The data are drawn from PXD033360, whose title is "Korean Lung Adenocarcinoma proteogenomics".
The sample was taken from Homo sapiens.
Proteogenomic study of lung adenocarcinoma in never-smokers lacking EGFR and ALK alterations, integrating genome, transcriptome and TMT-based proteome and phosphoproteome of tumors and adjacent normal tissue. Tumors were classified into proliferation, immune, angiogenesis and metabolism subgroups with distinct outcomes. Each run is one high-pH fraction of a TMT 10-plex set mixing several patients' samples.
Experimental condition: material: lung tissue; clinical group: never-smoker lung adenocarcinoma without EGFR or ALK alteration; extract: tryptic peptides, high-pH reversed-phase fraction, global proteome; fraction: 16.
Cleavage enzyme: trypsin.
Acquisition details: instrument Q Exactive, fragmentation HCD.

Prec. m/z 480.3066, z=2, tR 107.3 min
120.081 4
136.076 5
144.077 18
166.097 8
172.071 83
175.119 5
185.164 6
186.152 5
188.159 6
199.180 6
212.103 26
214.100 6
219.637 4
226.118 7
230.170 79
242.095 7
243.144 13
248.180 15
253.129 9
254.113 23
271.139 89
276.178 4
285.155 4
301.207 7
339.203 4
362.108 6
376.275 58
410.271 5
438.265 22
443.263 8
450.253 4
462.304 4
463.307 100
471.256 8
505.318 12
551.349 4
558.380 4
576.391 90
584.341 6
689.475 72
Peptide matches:
1) NGVILSK[TMT6plex] (confidence 0.98)
Monoisotopic mass: 958.6014 Da | Error: -2.9 ppm | Intensity explained: 76% | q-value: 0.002 | Order taken from the database: N1-G2
Marked peaks: 376.275 is y1 | 463.307 is y2 | 576.391 is y3 | 689.475 is y4 | 172.071 is b2 | 271.139 is b3 | 584.341 is b6 | 558.380 is y3-H2O | 253.129 is b3-H2O | 254.113 is b3-NH3 | 144.077 is a2 | 243.144 is a3 | 230.170 is intact tag